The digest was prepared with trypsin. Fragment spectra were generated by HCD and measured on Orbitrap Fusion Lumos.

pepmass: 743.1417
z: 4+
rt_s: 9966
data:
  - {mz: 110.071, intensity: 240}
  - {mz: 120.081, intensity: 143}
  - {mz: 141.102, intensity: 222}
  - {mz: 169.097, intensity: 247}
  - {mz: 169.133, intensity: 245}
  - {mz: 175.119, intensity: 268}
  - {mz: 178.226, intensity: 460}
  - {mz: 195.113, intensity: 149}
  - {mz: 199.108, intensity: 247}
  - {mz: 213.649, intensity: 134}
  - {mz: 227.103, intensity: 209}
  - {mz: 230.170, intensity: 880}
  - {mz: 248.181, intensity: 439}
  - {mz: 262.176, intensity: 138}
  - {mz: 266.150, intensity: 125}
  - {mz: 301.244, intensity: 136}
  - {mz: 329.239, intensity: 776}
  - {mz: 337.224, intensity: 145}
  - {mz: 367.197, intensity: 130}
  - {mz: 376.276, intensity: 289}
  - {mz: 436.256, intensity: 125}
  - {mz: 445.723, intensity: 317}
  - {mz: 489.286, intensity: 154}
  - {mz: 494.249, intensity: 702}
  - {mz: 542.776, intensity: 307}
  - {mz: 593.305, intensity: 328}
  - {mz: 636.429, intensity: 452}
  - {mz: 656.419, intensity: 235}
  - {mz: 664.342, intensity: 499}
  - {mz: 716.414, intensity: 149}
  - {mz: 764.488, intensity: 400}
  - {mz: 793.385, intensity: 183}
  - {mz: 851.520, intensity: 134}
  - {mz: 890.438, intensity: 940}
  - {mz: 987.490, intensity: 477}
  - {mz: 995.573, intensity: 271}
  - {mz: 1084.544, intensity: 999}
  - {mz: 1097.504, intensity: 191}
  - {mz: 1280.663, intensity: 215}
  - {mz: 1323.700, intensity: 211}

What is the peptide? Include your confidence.
[TMT6plex]-VPPLQSSGPAC[Carbamidomethyl]PTPAPVPPPEAPSSFR (confident, 99%)

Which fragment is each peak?
y10: 1084.544
y8: 890.438
whole tag: 230.170
b1: 329.239
y9 2+: 494.249
y6: 664.342
y9: 987.490
b4: 636.429
b5: 764.488
y5: 593.305
y8 2+: 445.723
y10 2+: 542.776
b8: 995.573
y1: 175.119
int PA: 169.097
int PT: 199.108
int PA-CO: 141.102
y12: 1280.663
b11: 1323.700
int PE: 227.103
y7: 793.385
int PP: 195.113
immonium F: 120.081
a1: 301.244
b6: 851.520
int PTPA: 367.197
int PAP: 266.150
int PPLQ: 436.256

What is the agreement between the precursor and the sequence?
Computed m/z 743.1403, giving +1.9 ppm error.

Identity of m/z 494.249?
The identity of the m/z 494.249 peak is y9 2+: the last 9 residues (PPEAPSSFR), charge 2+.

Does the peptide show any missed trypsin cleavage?
Missed cleavages: none.

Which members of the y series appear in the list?
y1, y5, y6, y7, y8, y9, y10 and y12.